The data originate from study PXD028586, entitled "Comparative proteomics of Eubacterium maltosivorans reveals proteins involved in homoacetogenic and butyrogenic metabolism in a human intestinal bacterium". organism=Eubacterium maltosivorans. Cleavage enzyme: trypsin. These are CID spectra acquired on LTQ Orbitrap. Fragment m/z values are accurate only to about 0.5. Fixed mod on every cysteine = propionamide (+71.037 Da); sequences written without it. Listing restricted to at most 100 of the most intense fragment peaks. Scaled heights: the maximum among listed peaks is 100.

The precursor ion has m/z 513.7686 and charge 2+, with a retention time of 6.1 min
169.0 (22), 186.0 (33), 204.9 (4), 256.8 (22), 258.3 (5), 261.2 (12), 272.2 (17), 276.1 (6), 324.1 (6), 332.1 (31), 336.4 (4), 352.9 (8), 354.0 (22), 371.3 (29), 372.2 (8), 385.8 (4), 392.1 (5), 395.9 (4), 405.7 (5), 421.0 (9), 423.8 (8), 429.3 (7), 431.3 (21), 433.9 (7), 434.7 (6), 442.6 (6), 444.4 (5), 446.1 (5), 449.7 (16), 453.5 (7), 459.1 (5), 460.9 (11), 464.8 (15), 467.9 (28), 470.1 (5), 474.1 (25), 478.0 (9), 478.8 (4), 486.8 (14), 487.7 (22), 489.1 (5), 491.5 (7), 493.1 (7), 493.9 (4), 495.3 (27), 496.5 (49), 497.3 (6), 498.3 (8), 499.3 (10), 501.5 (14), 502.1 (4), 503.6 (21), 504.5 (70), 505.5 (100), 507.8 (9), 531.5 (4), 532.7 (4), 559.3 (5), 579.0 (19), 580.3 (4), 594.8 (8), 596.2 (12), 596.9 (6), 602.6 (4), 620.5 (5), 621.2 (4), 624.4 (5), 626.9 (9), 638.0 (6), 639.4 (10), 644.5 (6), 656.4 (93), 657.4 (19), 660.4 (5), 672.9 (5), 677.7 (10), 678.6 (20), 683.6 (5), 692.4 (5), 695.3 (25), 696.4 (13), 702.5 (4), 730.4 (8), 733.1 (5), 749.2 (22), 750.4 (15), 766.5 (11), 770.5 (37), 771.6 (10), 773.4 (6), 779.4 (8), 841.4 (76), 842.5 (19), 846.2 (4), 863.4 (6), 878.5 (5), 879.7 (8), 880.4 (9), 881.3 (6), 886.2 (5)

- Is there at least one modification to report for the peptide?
  None.

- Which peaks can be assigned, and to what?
  169.0 = b2-NH3 | 186.0 = b2 | 261.2 = y2 | 332.1 = y3 | 354.0 = b4-NH3 | 371.3 = b4 | 372.2 = b4 13C | 431.3 = y4 | 504.5 = p-H2O++ | 559.3 = y5 | 596.2 = b6 | 656.4 = y6 | 657.4 = y6 13C | 695.3 = b7 | 696.4 = b7 13C | 766.5 = b8 | 770.5 = y7 | 771.6 = y7 13C | 841.4 = y8 | 842.5 = y8 13C | 863.4 = b9-NH3 | 880.4 = b9 | 881.3 = b9 13C

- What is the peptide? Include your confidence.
  #1 GQANPQVANK [very high]

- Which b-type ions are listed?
  b2, b4, b6, b7, b8 and b9.

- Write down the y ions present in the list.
  y2, y3, y4, y5, y6, y7 and y8.

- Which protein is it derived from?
  Aspartyl/glutamyl-tRNA(Asn/Gln) amidotransferase subunit B (gatB, A0A4P9CBZ1), residues 458 to 467.